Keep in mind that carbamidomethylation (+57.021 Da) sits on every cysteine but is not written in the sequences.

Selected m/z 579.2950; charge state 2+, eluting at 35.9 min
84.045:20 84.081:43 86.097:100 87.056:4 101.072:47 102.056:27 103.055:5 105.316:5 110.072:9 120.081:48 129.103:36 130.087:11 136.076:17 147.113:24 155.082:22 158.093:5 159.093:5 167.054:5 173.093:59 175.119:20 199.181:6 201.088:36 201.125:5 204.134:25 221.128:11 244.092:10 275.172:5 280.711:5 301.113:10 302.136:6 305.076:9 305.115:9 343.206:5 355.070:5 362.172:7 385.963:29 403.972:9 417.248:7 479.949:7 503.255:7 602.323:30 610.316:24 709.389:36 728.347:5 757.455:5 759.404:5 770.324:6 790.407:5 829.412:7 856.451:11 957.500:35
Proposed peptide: AETFVAEIAGK with a sodium ion in place of a proton (+21.982 Da); the site is not settled
Posterior probability: 0.90
Taxon: Sordaria macrospora
Labelled peaks:
84.045	Imm-E-H2O
84.081	Imm-K-NH3
86.097	Imm-L/I
102.056	Imm-E
120.081	Imm-F
129.103	y1-H2O+
130.087	y1-NH3+
147.113	y1+
173.093	a2+
201.088	b2+
204.134	y2+
275.172	y3+
302.136	b3+
610.316	y6+
709.389	y7+
770.324	b7+
856.451	y8+
957.500	y9+

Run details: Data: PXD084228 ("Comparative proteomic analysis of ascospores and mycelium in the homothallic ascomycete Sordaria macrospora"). Sample from Sordaria macrospora. Experimental condition: genotype: wild type; medium: SWG medium. Protein cleavage by trypsin. For these measurements the instrument was Q Exactive HF and fragmentation was done by HCD.